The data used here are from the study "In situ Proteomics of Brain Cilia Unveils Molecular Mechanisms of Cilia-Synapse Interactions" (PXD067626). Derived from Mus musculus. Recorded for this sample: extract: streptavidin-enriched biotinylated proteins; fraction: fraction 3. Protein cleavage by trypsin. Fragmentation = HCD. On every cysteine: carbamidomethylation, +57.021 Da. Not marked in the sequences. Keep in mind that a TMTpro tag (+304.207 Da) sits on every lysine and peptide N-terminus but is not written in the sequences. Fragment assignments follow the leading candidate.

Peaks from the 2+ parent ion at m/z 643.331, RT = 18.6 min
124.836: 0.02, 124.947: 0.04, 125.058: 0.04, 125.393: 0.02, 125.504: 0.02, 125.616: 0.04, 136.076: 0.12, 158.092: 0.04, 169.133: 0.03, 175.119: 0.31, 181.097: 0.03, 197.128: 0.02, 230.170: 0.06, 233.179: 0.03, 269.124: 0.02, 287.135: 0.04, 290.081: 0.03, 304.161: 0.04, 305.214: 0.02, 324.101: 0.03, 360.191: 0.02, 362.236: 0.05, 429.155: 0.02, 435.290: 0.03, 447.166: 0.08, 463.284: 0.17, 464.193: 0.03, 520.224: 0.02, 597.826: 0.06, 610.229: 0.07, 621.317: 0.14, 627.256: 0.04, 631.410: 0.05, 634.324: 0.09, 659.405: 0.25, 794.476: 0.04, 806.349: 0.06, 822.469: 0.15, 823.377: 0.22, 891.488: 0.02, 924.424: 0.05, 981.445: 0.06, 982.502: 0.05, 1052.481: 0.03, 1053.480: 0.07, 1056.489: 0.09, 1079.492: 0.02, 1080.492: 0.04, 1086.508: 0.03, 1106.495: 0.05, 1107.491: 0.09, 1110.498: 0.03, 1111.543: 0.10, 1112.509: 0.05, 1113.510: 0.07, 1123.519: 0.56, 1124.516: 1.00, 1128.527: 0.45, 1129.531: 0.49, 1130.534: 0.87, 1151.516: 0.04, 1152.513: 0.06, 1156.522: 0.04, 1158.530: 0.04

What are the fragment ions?
* 175.12 = y1 +R
* 304.16 = y2 +E
* 464.19 = y3 +C
* 627.26 = y4 +Y
* 823.38 = y6 +PV
* 924.42 = y7 +T
* 362.24 = b1 +G
* 463.28 = b2 +T
* 659.41 = b4 +PV
* 822.47 = b5 +Y
* 982.50 = b6 +C
* 1111.54 = b7 +E
* 158.09 = y1-NH3
* 287.14 = y2-NH3
* 447.17 = y3-NH3
* 610.23 = y4-NH3
* 806.35 = y6-NH3
* 435.29 = a2
* 631.41 = a4
* 794.48 = a5
* 634.32 = precursor-H2O++
* 360.19 = internal PVY
* 520.22 = internal PVYC
* 136.08 = immonium Y
* 305.21 = cleaved tag

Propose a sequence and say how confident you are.
GTPVYCER [secure]

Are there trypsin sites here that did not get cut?
Zero missed sites.

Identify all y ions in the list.
y1, y2, y3, y4, y6 and y7.

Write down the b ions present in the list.
b1, b2, b4, b5, b6 and b7.